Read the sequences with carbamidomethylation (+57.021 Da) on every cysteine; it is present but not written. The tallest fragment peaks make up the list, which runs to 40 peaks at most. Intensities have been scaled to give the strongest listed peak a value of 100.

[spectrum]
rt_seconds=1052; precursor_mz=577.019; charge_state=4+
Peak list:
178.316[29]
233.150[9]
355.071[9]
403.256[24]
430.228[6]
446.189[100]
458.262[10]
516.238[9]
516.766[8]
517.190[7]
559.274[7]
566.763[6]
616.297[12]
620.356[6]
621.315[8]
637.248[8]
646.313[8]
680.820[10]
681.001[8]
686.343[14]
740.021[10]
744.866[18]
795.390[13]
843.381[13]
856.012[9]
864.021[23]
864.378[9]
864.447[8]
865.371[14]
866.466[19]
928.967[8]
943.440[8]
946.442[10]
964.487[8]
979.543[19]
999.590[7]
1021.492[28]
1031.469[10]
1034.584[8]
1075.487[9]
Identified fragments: 646.313 (y12(2+)); 740.021 (y20(3+)); 946.442 (z9); 1075.487 (z10); 843.381 (z16(2+)); 943.440 (z18(2+)); 1021.492 (z19(2+)); 621.315 (c5); 1031.469 (c9); 516.238 (c9(2+)); 566.763 (c10(2+)); 616.297 (c11(2+)); 680.820 (c12(2+)); 744.866 (c13(2+)); 795.390 (c14(2+)); 928.967 (c17(2+)); 964.487 (c18(2+)); 686.343 (c19(3+)); 458.262 (internal-TVEK)
Proposed peptide: SCRVTHEGSTVEKTVAPAECS (high)
Formula: C92H153N29O36S2 | Monoisotopic mass: 2304.0474 Da | Intensity explained: 38% | Backbone bonds with an ion: 13 of 20 | Residues the ladder does not order: V4-T5, H6-S9, V15-P17, C20-S21

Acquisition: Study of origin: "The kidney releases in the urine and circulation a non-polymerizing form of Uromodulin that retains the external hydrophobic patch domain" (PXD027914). Derived from Homo sapiens. Sample conditions: method: Orbitrap Fusion Lumos, chymotrypsin digest, EThcD. Proteolysis was carried out with chymotrypsin. How were the ions fragmented? By EThcD.